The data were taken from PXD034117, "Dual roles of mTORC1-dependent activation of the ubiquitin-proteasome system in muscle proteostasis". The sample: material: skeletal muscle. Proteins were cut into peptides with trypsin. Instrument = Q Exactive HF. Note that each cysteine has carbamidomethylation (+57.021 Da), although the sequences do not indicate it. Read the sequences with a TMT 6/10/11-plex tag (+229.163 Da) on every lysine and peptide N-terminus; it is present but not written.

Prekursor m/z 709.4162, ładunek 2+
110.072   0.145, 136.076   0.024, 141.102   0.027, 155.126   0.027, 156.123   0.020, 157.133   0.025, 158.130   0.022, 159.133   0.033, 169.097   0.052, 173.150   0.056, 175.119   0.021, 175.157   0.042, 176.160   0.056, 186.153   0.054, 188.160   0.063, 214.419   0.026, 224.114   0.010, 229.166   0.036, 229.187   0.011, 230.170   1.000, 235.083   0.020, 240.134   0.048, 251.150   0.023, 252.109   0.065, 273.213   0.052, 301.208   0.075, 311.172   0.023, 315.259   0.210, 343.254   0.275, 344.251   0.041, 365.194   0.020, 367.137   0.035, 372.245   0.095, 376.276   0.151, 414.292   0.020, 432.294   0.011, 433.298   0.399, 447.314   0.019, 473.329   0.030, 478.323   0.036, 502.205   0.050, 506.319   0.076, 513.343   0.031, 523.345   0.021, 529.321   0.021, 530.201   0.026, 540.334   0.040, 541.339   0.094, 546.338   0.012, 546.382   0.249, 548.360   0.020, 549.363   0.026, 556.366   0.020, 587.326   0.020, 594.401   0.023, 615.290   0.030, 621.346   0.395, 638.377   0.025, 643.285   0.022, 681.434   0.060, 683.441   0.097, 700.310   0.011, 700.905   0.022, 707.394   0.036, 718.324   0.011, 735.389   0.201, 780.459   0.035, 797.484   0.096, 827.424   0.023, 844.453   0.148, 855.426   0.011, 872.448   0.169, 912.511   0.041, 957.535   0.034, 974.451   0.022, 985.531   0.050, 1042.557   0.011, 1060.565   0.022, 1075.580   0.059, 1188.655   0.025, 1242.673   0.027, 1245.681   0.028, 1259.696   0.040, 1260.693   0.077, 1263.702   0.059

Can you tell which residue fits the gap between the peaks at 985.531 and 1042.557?
The observed gap, 57.026, agrees with the residue mass of glycine (G), 57.021.

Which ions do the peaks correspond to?
376.276 [y1 +K], 433.298 [y2 +G], 546.382 [y3 +L], 683.441 [y4 +H], 797.484 [y5 +N], 912.511 [y6 +D], 1075.580 [y7 +Y], 343.254 [b1 +L], 506.319 [b2 +Y], 621.346 [b3 +D], 735.389 [b4 +N], 872.448 [b5 +H], 985.531 [b6 +L], 1042.557 [b7 +G], 780.459 [y5-NH3], 855.426 [b5-NH3], 315.259 [a1], 478.323 [a2], 707.394 [a4], 844.453 [a5], 957.535 [a6], 700.905 [p-NH3++], 224.114 [internal NH-CO], 251.150 [internal HL], 252.109 [internal NH], 365.194 [internal NHL], 367.137 [internal DNH], 530.201 [internal YDNH], 110.072 [imm(H)], 136.076 [imm(Y)], 230.170 [cleaved tag]

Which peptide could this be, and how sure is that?
LYDNHLGK
Confidence: 99%

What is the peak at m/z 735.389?
The peak at m/z 735.389 belongs to b4, i.e. the first 4 residues (LYDN), charge 1+.

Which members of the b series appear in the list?
b1, b2, b3, b4, b5, b6 and b7.